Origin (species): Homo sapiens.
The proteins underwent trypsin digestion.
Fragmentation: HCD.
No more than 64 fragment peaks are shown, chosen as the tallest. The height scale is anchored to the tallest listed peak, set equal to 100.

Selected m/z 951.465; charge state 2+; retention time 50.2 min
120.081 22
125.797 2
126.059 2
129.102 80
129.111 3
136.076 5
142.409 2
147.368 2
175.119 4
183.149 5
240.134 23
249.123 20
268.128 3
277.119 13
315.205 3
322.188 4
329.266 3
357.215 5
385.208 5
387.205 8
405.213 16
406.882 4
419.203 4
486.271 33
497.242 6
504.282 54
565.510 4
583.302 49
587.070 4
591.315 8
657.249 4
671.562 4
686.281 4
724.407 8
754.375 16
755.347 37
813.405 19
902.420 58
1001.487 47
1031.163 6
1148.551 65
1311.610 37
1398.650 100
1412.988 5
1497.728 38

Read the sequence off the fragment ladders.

The precursor has m/z 951.465 and charge 2+, which gives a neutral mass of 1900.915 Da.

y ions in order from the C-terminus, measured from water plus a proton (19.018):
y1 175.119: +156.101 = R
y2 322.188: +147.069 = F
y4 583.302: +261.114 = a gap (could be F + N, in either order)
y6 755.347: +172.045 = a gap (could be D + G, in either order)
y7 902.420: +147.073 = F
y8 1001.487: +99.067 = V
y9 1148.551: +147.064 = F
y10 1311.610: +163.059 = Y
y11 1398.650: +87.040 = S
y12 1497.728: +99.078 = V
Subtract the last y ion from the whole peptide (MH+): 404.19 = an open gap

Reading the b ions from the N-terminus, with a proton (1.007) as the start:
b2 277.119: +276.112 = a gap (could be E + F, in either order)
b3 405.213: +128.094 = K
b4 504.282: +99.069 = V
b5 591.315: +87.033 = S
b6 754.375: +163.060 = Y

From these steps alone: [gap 276.112]KVSYFVF[gap 172.045][gap 261.114]FR.

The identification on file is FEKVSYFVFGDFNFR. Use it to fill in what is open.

276.112 Da is FE, whose residues add up to 276.111.
172.045 Da is GD, whose residues add up to 172.048.
261.114 Da is FN, whose residues add up to 261.111.
Calculated mass 1900.915 Da; observed 1900.915 Da.

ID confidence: 99%
Fragment assignments: 175.119 y1, 322.188 y2, 583.302 y4, 755.347 y6, 902.420 y7, 1001.487 y8, 1148.551 y9, 1311.610 y10, 1398.650 y11, 1497.728 y12, 813.405 y13++, 277.119 b2, 405.213 b3, 504.282 b4, 591.315 b5, 754.375 b6, 419.203 y3-NH3, 387.205 b3-H2O, 486.271 b4-H2O, 249.123 a2, 315.205 internal-KVS, 357.215 internal-EKV, 497.242 internal-VSYF, 120.081 immonium F, 136.076 immonium Y